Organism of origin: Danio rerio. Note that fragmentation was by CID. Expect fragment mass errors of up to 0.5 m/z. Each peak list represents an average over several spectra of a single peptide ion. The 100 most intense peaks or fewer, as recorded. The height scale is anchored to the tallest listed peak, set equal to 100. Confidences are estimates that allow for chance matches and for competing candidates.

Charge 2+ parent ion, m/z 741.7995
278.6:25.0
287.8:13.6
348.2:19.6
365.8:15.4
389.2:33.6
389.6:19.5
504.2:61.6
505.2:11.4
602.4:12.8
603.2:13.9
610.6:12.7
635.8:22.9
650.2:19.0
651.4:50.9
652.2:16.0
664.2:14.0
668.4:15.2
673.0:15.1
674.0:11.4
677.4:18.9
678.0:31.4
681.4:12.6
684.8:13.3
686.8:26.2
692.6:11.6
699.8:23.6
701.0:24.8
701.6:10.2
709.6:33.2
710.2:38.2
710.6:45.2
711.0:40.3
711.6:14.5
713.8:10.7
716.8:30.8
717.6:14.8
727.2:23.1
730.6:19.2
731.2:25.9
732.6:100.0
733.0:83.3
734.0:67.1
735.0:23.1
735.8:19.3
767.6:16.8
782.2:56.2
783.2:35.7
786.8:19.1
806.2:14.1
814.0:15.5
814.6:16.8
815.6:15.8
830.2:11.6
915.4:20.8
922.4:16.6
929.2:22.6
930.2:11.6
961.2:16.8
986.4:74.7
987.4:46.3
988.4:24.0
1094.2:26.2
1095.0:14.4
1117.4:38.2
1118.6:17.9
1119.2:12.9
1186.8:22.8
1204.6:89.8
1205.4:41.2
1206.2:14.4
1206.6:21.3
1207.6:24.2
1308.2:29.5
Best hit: M(ox)MSMGM(ox)MFDTIR
Probability correct: 80%
Could also be: MM(ox)SMGM(ox)MFDTIR - 15%
Fragment matches (best match): y3 389.2, y4 504.2, y4 13C 505.2, y5 651.4, y11(2+) 668.4, b6 701.0, prec-H2O(2+) 732.6, y6 782.2, y6 13C 783.2, y7 929.2, y7 13C 930.2, b8-H2O 961.2, y8 986.4, y8 13C 987.4, b9 1094.2, b9 13C 1095.0, y9 1117.4, y9 13C 1118.6, y10 1204.6, y10 13C 1205.4